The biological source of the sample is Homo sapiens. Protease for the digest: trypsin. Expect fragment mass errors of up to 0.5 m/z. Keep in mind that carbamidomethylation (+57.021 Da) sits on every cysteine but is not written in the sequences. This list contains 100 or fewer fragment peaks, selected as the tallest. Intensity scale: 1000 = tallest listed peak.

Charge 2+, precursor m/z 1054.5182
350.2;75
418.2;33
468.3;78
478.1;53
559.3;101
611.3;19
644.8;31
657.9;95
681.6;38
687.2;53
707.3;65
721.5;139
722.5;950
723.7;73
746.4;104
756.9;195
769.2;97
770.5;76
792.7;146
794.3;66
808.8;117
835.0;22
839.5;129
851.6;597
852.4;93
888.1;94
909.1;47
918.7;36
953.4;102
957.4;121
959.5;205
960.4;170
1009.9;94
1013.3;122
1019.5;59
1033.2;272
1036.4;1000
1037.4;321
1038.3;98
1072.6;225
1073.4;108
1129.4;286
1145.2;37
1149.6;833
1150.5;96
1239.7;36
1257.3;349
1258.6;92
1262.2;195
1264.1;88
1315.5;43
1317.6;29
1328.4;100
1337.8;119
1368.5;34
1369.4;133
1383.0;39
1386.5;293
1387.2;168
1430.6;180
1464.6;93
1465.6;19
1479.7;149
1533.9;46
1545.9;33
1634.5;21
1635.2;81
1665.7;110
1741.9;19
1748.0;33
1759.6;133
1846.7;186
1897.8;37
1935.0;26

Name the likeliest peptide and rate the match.
DASVAEAW[+15.9949]LLGQEPYLSSR
Reliability: probable, 85%

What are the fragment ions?
m/z 722.5: y6+
m/z 851.6: y7+
m/z 1036.4: y9+
m/z 1149.6: y10+
m/z 1464.6: y12+
m/z 959.5: b9+
m/z 1072.6: b10+
m/z 1129.4: b11+
m/z 1257.3: b12+
m/z 1386.5: b13+
m/z 1759.6: b16+
m/z 1846.7: b17+
m/z 1019.5: y9-NH3+
m/z 1239.7: b12-H2O+
m/z 1368.5: b13-H2O+
m/z 1369.4: b13-NH3+
m/z 1741.9: b16-H2O+
m/z 852.4: y7+ iso1
m/z 1037.4: y9+ iso1
m/z 1073.4: b10+ iso1
m/z 1150.5: y10+ iso1

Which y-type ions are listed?
y6, y7, y9, y10 and y12.

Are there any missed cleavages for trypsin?
None.

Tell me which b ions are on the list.
b9, b10, b11, b12, b13, b16 and b17.